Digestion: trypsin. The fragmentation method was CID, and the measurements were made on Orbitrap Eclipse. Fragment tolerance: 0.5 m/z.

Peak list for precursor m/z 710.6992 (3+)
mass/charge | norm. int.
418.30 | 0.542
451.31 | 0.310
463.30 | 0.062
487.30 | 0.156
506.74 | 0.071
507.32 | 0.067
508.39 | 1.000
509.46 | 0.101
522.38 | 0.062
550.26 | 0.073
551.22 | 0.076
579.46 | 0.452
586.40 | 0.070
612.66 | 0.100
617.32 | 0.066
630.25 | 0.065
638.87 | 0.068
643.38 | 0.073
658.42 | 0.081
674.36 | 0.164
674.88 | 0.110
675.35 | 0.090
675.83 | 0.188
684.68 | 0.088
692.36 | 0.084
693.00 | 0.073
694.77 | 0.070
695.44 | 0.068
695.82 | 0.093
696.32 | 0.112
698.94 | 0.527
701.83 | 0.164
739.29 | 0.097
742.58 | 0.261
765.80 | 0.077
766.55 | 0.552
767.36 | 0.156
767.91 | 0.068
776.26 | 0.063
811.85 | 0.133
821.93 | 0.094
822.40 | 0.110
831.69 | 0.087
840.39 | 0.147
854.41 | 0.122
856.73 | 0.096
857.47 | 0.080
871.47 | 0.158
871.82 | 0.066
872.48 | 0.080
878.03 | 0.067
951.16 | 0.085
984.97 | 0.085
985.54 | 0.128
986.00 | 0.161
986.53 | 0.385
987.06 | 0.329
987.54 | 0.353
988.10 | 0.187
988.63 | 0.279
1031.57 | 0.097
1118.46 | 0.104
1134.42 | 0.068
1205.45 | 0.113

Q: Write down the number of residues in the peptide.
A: Residues: 15.

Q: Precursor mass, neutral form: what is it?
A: In daltons, 2129.076, from (m/z − 1.00728) × 3.

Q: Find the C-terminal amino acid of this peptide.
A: Lysine, symbol K.

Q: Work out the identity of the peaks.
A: y1 at 451.31, y2 at 508.39, y3 at 579.46, y4 at 739.29, y5 at 854.41, y7++ at 506.74, y8++ at 550.26, y10++ at 694.77, b1 at 418.30, b3 at 586.40, b4 at 643.38, b5 at 742.58, b6 at 871.47, b7 at 1031.57, b8 at 1118.46, b10++ at 638.87, b11++ at 696.32, b12++ at 776.26, b13++ at 811.85, b14++ at 840.39, a2 at 487.30, y2 M+1 at 509.46

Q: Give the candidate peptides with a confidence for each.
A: [TMTpro]-LPAGVEC[Carbamidomethyl]SGTDC[Carbamidomethyl]AGK[TMTpro], probability 99%

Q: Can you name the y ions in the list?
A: y1, y2, y3, y4, y5, y7, y8 and y10.

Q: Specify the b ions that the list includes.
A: b1, b3, b4, b5, b6, b7, b8, b10, b11, b12, b13 and b14.

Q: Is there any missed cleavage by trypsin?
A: Zero missed sites.